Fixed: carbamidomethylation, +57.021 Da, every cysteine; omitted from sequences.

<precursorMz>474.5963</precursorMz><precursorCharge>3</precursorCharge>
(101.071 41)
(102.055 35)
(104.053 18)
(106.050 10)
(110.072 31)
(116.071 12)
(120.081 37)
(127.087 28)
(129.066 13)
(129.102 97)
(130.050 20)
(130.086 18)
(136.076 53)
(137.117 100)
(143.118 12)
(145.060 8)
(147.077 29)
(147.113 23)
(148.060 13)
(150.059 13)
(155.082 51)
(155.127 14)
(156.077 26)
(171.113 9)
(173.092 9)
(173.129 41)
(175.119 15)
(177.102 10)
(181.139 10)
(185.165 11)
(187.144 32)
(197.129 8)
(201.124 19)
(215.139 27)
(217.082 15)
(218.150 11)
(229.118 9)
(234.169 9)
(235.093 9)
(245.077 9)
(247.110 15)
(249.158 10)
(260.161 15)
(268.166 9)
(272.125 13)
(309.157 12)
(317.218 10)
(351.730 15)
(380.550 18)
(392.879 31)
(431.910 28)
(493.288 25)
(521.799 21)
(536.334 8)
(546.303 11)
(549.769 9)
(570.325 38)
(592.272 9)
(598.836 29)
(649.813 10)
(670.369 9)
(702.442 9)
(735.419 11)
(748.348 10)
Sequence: GAPGPGPADASKVVAK - almost certain
PTMs: none | Theoretical neutral mass: 1420.7674 Da | Precursor error: -0.3 ppm | Matched intensity: 30% | Taxon: Homo sapiens | Neutral mass: 1420.767 Da
Peak identities: 129.102 [y1-H2O] | 101.071 [a2] | 570.325 [y12++] | 598.836 [y13++] | 431.910 [y14+++] | 493.288 [y10++] | 147.113 [y1] | 521.799 [y11++] | 201.124 [y2-NH3] | 130.086 [y1-NH3] | 351.730 [y7++] | 129.066 [b2] | 309.157 [int(PGPG)] | 218.150 [y2] | 317.218 [y3]

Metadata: The material is from Homo sapiens. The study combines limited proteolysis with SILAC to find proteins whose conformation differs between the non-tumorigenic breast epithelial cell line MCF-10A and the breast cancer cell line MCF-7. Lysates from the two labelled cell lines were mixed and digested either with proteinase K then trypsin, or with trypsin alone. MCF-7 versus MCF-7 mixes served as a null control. Sample details: strain: MCF-7; material: cell lysate; method: SILAC, Q Exactive; silac pair: MCF-7 vs MCF-7 control. Fragmentation method: HCD.